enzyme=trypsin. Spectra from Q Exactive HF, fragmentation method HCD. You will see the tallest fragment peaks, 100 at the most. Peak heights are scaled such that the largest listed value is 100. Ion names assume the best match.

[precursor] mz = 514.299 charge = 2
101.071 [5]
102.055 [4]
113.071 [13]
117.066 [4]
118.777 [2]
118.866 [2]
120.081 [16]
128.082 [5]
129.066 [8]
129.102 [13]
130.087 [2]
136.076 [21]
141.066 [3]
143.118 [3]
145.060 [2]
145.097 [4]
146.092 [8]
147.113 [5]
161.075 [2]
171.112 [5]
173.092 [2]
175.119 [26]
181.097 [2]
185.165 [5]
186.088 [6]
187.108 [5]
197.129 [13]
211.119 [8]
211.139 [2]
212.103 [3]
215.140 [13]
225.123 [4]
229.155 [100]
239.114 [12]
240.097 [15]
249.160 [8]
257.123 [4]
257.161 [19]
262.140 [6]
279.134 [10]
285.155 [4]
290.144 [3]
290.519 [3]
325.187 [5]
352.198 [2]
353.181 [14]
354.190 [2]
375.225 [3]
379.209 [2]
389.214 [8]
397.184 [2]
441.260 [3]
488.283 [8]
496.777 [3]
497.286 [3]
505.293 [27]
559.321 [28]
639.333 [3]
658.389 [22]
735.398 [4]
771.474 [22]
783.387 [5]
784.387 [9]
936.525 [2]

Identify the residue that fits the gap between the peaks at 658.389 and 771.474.
A residue mass of 113.084, that of leucine or isoleucine (L/I), matches the observed gap of 113.085.

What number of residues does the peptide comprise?
Residues: 9.

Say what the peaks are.
101.071: a1, 175.119: y1, 239.114: b2-H2O, 240.097: b2-NH3, 257.123: b2, 290.144: y2, 352.198: b3-H2O, 353.181: b3-NH3, 389.214: y3, 441.260: y8-H2O++, 488.283: y4, 505.293: precursor-H2O++, 559.321: y5, 658.389: y6, 771.474: y7

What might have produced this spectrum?
QQLVAVVDR, probability 0.99

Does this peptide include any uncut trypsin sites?
None were missed.

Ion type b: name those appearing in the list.
b2.

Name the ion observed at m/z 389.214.
That's y3 at m/z 389.214, in other words the last 3 residues (VDR), charge 1+.